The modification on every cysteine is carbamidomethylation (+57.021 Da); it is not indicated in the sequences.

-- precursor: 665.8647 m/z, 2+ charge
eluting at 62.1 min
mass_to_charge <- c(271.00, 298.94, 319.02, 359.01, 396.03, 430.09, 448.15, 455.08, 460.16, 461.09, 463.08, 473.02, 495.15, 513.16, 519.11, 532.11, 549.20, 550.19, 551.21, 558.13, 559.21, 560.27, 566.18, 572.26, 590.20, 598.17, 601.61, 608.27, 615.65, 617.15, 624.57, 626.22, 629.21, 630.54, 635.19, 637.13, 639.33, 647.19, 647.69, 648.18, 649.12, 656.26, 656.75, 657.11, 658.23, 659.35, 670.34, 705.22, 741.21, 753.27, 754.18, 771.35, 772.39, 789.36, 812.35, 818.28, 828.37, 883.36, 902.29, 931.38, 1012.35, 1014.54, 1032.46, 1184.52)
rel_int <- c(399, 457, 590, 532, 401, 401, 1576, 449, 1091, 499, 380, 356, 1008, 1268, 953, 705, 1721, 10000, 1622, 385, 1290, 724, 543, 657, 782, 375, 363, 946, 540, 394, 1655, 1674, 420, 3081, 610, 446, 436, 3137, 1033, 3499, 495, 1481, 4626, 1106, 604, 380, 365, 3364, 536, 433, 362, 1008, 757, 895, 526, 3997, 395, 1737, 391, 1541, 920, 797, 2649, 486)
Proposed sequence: GAAVTLLDAAETAK
Probability: 99%
PTMs: none; Calculated monoisotopic mass: 1329.7140 Da; Precursor error: +0.6 ppm; Explained intensity: 40%; Cleavages seen: 9 of 13; Precursor neutral mass: 1329.715 Da
Peaks accounted for: 271.00 (a4), 298.94 (b4), 319.02 (y3), 430.09 (y4-H2O), 448.15 (y4), 495.15 (b6-H2O), 513.16 (b6), 519.11 (y5), 566.18 (y11(2+)), 572.26 (y6-H2O), 590.20 (y6), 608.27 (b7-H2O), 626.22 (b7), 656.75 (prec-H2O(2+)), 705.22 (y7), 741.21 (b8), 812.35 (b9), 818.28 (y8), 883.36 (b10), 931.38 (y9), 1012.35 (b11), 1032.46 (y10)

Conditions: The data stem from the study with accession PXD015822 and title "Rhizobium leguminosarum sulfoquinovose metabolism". The sample under study is from Rhizobium cf. leguminosarum. Recorded for this sample: material: whole cell lysate; treatment: sulfoquinovose. Protease: trypsin. Instrument = LTQ Orbitrap Elite; fragmentation = CID. MS2 resolution: low (0.5 m/z tolerance).